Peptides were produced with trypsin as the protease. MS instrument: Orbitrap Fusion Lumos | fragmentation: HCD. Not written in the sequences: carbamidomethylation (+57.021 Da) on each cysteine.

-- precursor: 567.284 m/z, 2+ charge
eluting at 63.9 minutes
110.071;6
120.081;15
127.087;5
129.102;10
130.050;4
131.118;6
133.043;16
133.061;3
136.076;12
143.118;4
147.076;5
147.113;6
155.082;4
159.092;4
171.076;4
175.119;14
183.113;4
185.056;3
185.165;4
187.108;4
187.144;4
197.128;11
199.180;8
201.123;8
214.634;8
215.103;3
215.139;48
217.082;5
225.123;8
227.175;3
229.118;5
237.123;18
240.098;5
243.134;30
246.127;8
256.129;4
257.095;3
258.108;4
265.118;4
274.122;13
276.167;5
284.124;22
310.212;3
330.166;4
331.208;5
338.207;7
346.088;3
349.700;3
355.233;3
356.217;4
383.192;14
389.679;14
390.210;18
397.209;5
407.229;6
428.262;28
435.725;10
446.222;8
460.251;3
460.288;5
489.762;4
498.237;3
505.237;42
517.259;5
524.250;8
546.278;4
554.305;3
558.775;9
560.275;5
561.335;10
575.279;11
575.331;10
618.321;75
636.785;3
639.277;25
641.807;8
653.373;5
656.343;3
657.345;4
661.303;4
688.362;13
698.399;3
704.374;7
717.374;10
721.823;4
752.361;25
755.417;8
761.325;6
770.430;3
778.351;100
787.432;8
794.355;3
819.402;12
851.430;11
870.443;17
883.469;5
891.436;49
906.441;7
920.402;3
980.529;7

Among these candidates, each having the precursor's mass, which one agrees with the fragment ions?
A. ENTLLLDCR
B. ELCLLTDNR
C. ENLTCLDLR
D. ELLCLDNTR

D
Matches among the b and y ions: 1 for A, 6 for B, 1 for C and 11 for D.

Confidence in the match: secure
Ion assignments:
immonium C(cam) 133.043
y1+ 175.119
internal LL-CO 199.180
internal LD-CO 201.123
a2+ 215.139
b2-H2O+ 225.123
internal LL 227.175
internal LD 229.118
b2+ 243.134
internal LC-CO 246.127
internal LC 274.122
y2+ 276.167
b3-H2O+ 338.207
b3+ 356.217
y6++ 389.679
y3+ 390.210
y7++ 446.222
b4-H2O+ 498.237
y4+ 505.237
prec-NH3++ 558.775
y5+ 618.321
y6-NH3+ 761.325
y6+ 778.351
y7+ 891.436